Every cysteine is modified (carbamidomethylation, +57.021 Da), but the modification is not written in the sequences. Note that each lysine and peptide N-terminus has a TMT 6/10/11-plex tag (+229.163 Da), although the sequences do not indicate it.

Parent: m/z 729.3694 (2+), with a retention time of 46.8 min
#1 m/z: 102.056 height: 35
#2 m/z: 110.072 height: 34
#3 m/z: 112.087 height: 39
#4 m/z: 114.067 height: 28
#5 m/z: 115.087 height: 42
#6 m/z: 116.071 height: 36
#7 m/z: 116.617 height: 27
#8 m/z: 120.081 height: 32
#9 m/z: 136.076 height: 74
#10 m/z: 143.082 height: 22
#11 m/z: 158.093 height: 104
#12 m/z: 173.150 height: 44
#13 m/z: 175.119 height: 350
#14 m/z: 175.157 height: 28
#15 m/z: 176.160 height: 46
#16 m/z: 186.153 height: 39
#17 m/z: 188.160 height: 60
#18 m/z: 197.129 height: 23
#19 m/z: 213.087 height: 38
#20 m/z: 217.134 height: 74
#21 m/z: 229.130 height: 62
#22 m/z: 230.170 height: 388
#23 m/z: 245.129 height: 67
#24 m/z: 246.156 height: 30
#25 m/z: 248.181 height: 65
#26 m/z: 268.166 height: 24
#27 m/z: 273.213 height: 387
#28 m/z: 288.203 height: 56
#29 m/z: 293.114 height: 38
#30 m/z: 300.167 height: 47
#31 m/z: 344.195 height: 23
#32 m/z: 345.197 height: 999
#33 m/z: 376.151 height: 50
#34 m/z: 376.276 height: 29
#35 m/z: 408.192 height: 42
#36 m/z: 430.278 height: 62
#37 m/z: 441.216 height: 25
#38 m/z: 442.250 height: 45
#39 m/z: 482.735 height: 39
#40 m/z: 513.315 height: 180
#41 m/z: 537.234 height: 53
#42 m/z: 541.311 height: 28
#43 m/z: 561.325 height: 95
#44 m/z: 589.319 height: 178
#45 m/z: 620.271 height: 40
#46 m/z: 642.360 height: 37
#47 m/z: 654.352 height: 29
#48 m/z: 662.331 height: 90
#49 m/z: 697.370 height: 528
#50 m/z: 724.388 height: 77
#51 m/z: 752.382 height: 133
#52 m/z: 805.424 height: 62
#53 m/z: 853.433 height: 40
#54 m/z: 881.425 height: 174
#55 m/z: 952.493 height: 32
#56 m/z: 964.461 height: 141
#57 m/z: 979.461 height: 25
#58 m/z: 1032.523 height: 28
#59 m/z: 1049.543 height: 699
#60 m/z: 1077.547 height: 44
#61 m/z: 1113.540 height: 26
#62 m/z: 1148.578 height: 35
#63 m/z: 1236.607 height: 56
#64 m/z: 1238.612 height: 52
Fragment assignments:
y1: 175.119
y2: 246.156
y4: 430.278
y9: 1113.540
b1: 345.197
b2: 442.250
b3: 589.319
b4: 752.382
b5: 881.425
y1-NH3: 158.093
y2-NH3: 229.130
y3-NH3: 300.167
y5-CH4SO: 513.315
y6-CH4SO: 642.360
y7-CH4SO: 805.424
y8-CH4SO: 952.493
y9-CH4SO: 1049.543
b6-CH4SO: 964.461
b7-CH4SO: 1077.547
b8-CH4SO: 1148.578
a3: 561.325
a4: 724.388
a5: 853.433
precursor-CH4SO 2+: 697.370
PFY internal: 408.192
PFYE internal: 537.234
imm. E: 102.056
imm. R-NH3: 112.087
imm. F: 120.081
imm. Y: 136.076
cleaved tag: 230.170
Top candidate: DPFYEM[Oxidation]LAAR
P(correct): 99%
PTMs: oxidation on M6
Elemental formula: C63[13C]4H101N14[15N]O19S
Monoisotopic mass: 1456.7223 Da
Bond coverage: 8 of 9
Order not shown by the fragments: L7-A8

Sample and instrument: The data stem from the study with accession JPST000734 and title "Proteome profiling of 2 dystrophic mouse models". The sample material stems from Mus musculus. The sample: strain: C57BL/6 background; material: tibialis anterior muscle; health: mixed: healthy and Duchenne muscular dystrophy models; time: 16 weeks of age; multiplexed genotypes: wild type, mdx, mdx52 (3 mice each); fraction: IEF fraction 31. Proteins were digested with trypsin. Acquisition details: instrument Q Exactive, fragmentation HCD.